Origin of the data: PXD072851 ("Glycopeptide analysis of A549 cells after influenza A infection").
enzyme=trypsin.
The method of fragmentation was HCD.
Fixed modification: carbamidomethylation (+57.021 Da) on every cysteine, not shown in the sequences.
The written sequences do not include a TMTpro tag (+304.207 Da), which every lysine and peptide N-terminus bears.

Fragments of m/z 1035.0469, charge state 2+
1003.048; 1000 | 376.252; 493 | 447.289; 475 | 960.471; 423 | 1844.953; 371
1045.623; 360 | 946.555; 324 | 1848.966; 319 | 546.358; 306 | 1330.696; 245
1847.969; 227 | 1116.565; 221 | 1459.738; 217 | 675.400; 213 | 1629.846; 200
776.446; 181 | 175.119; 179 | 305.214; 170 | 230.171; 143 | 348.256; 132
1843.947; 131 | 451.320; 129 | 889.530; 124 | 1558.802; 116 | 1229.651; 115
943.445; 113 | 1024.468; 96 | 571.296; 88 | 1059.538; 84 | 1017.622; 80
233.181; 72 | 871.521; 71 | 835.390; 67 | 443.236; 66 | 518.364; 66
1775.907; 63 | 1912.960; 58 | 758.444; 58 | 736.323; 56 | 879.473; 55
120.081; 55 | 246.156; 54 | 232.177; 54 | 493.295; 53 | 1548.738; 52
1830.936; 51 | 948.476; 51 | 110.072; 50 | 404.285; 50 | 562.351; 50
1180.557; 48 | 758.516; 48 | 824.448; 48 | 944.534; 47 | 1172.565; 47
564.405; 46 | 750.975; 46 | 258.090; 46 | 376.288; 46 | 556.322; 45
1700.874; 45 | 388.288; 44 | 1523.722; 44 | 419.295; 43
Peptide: AAVETLGVPCFLGGM[Oxidation]AR
Chance of being right: 0.99
Calculated monoisotopic mass: 2068.0770 Da
Share of listed intensity explained: 70%
Bonds covered: 10 of 16
Protein: 2-hydroxyacyl-CoA lyase 2 (ILVBL, A1L0T0)
Residues: 306-322
Taxon: Homo sapiens
Matched peaks:
1003.048; 1000 = p-CH4SO++ | 376.252; 493 = b_1 | 447.289; 475 = b_2 | 960.471; 423 = y_9-CH4SO | 1844.953; 371 = unassigned
1045.623; 360 = b_8 | 946.555; 324 = b_7 | 1848.966; 319 = unassigned | 546.358; 306 = b_3 | 1330.696; 245 = y_13-CH4SO
1847.969; 227 = unassigned | 1116.565; 221 = y_11-CH4SO | 1459.738; 217 = y_14-CH4SO | 675.400; 213 = b_4 | 1629.846; 200 = y_16-CH4SO
776.446; 181 = b_5 | 175.119; 179 = y_1 | 305.214; 170 = whole tag | 230.171; 143 = unassigned | 348.256; 132 = a_1
1843.947; 131 = unassigned | 451.320; 129 = unassigned | 889.530; 124 = b_6 | 1558.802; 116 = y_15-CH4SO | 1229.651; 115 = y_12-CH4SO
943.445; 113 = unassigned | 1024.468; 96 = y_9 | 571.296; 88 = unassigned | 1059.538; 84 = y_10-CH4SO | 1017.622; 80 = a_8
233.181; 72 = unassigned | 871.521; 71 = b_6-H2O | 835.390; 67 = unassigned | 443.236; 66 = y_5-CH4SO | 518.364; 66 = a_3
1775.907; 63 = unassigned | 1912.960; 58 = unassigned | 758.444; 58 = b_5-H2O | 736.323; 56 = unassigned | 879.473; 55 = unassigned
120.081; 55 = imm F | 246.156; 54 = y_2 | 232.177; 54 = unassigned | 493.295; 53 = unassigned | 1548.738; 52 = unassigned
1830.936; 51 = unassigned | 948.476; 51 = unassigned | 110.072; 50 = unassigned | 404.285; 50 = unassigned | 562.351; 50 = unassigned
1180.557; 48 = y_11 | 758.516; 48 = unassigned | 824.448; 48 = unassigned | 944.534; 47 = unassigned | 1172.565; 47 = unassigned
564.405; 46 = unassigned | 750.975; 46 = unassigned | 258.090; 46 = unassigned | 376.288; 46 = unassigned | 556.322; 45 = y_6-CH4SO
1700.874; 45 = unassigned | 388.288; 44 = unassigned | 1523.722; 44 = y_14 | 419.295; 43 = a_2